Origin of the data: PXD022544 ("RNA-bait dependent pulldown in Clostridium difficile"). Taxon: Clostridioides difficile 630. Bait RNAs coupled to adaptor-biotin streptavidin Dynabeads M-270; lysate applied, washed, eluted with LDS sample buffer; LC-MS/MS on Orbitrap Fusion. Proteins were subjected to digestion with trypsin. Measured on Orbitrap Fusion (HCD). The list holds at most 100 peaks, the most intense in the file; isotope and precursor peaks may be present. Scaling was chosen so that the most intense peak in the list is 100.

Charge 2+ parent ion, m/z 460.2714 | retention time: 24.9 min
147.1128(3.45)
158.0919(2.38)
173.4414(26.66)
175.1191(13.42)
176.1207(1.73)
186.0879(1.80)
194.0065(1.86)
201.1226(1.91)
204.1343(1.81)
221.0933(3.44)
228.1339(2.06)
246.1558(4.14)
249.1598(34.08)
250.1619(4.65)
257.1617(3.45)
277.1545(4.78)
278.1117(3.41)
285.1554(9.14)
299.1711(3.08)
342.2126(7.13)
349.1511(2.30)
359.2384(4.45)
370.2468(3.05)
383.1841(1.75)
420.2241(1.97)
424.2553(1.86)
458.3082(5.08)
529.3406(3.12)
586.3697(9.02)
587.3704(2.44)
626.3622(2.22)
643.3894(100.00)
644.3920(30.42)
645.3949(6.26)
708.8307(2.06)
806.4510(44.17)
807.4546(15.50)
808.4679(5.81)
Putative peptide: IYGGAVLAR (99%)
Elemental formula: C42H70N12O11 | Error: -0.5 ppm | Matched intensity: 84% | Bond coverage: 8 of 8 | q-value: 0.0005 | Species: Clostridioides difficile | Measured neutral mass: 918.528 Da | Order not fixed by the main ion series: none
Peaks accounted for: 643.3894: y7 | 806.4510: y8 | 249.1598: a2 | 644.3920: y7 M+1 | 807.4546: y8 M+1 | 175.1191: y1 | 285.1554: int. GGAV | 586.3697: y6 | 342.2126: y3-NH3 | 645.3949: y7 M+2 | 458.3082: y4 | 277.1545: b2 | 250.1619: a2 M+1 | 359.2384: y3 | 246.1558: y2 | 221.0933: int. YG | 278.1117: int. YGG | 529.3406: y5 | 587.3704: y6 M+1 | 158.0919: y1-NH3 | 349.1511: int. YGGA | 626.3622: y7-NH3 | 228.1339: int. GAV | 186.0879: int. GGA | 176.1207: y1 M+1